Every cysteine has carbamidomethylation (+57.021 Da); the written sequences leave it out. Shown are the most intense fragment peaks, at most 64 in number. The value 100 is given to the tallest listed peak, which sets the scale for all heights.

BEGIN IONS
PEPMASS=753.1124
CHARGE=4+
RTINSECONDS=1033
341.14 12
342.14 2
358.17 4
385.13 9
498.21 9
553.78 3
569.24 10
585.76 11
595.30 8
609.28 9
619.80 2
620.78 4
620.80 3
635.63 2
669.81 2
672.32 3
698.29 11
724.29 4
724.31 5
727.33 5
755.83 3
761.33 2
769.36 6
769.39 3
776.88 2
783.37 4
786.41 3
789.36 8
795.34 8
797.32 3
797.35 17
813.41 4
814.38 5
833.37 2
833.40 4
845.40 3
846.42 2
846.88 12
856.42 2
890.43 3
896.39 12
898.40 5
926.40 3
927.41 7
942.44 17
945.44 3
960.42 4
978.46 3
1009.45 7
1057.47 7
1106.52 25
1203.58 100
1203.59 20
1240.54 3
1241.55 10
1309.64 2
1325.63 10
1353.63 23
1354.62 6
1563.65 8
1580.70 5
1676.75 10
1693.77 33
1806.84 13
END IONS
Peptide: SHCIAEVEKDAIPENLPPLTADFAEDK [very strong]
Chemical formula: C131H205N33O46S; Error: -7.7 ppm; Share of listed intensity explained: 48%; Backbone bonds with an ion: 15 of 26; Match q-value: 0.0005; Protein match: Albumin (ALB, P02769); Protein's organism: Bos taurus; Precursor neutral mass: 3008.420 Da; Stretches of unproven order: S1-C3, K9-A11, P13-N15, P18-L19, F23-K27
Assignments: 341.14 PEN internal; 385.13 b3; 498.21 b4; 553.78 y10^2; 569.24 b5; 595.30 PPLTAD internal; 609.28 y5; 620.78 b11^2; 698.29 b6; 724.31 y6; 769.36 a7; 795.34 y7; 797.35 b7; 896.39 y8; 898.40 a8; 926.40 b8; 1106.52 y10; 1203.59 y11; 1240.54 b11; 1325.63 a12; 1353.63 b12; 1676.75 b15-NH3; 1693.77 b15; 1806.84 b16

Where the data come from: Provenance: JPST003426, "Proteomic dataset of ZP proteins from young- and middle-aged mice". Sampled organism(s): Mus musculus. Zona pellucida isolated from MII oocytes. Recorded for this sample: material: zona pellucida from MII oocytes. The digesting enzyme was trypsin.